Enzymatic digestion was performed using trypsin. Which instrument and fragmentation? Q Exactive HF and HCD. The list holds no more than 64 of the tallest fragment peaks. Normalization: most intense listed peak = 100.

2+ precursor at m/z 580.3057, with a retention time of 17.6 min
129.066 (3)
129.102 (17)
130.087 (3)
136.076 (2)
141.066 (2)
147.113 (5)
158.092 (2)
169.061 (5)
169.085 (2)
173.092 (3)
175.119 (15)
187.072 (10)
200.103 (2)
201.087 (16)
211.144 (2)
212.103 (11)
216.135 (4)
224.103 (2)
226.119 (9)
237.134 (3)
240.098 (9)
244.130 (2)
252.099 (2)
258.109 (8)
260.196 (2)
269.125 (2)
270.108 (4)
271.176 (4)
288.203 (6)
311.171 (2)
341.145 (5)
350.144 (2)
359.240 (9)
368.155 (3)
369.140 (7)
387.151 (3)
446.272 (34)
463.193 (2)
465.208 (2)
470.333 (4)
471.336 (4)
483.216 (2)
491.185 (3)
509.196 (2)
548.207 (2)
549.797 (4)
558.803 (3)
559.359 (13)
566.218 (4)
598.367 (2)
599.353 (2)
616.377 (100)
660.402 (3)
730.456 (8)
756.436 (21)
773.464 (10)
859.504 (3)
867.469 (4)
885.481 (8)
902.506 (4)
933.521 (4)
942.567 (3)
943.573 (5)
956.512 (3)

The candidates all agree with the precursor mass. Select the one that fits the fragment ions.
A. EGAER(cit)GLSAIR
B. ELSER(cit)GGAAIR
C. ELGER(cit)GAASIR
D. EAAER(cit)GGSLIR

The answer is A. b and y ions that find a matching peak: 11 for A, 3 for B, 3 for C and 3 for D.

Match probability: 90%
Interpreted peaks: 616.38 (y6) | 446.27 (y4) | 756.44 (y7-17) | 201.09 (internal AE) | 175.12 (y1) | 559.36 (y5) | 773.46 (y7) | 187.07 (b2) | 240.10 (b3-18) | 359.24 (y3) | 885.48 (y8-17) | 258.11 (b3) | 369.14 (b4-18) | 288.20 (y2) | 169.06 (b2-18) | 902.51 (y8) | 271.18 (y2-17) | 387.15 (b4) | 129.07 (internal GA) | 173.09 (internal AE-28) | 956.51 (y9-17) | 598.37 (y6-18) | 599.35 (y6-17) | 158.09 (y1-17)